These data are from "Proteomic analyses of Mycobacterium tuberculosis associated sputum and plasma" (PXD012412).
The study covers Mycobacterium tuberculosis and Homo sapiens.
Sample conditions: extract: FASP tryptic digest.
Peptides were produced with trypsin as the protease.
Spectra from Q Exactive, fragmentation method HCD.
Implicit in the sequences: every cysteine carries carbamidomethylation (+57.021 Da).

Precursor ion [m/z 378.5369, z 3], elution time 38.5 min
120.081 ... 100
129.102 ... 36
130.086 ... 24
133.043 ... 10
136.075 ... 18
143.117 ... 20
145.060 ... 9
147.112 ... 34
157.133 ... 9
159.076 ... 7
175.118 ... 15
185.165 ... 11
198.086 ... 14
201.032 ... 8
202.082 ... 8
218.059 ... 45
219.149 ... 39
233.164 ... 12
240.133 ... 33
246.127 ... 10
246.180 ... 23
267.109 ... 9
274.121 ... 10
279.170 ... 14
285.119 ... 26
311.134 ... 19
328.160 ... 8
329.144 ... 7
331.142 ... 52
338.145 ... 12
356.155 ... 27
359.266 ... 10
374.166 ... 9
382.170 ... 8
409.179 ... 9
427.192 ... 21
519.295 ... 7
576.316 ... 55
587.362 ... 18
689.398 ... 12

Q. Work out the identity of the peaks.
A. {"y1": 147.112, "y2": 246.180, "y3": 359.266, "y4": 519.295, "y5": 576.316, "y6": 689.398, "b2": 145.060, "b3": 202.082, "b5": 374.166, "y1-H2O": 129.102, "y1-NH3": 130.086, "b4-H2O": 285.119, "b5-H2O": 356.155, "b6-H2O": 427.192, "int(LGC)": 331.142, "C(cam) immonium": 133.043}

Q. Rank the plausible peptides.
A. SGGTAALGCLVK (confidence 0.99)

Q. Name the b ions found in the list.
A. b2, b3 and b5.

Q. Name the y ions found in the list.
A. y1, y2, y3, y4, y5 and y6.

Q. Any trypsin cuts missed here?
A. Missed cleavages: none.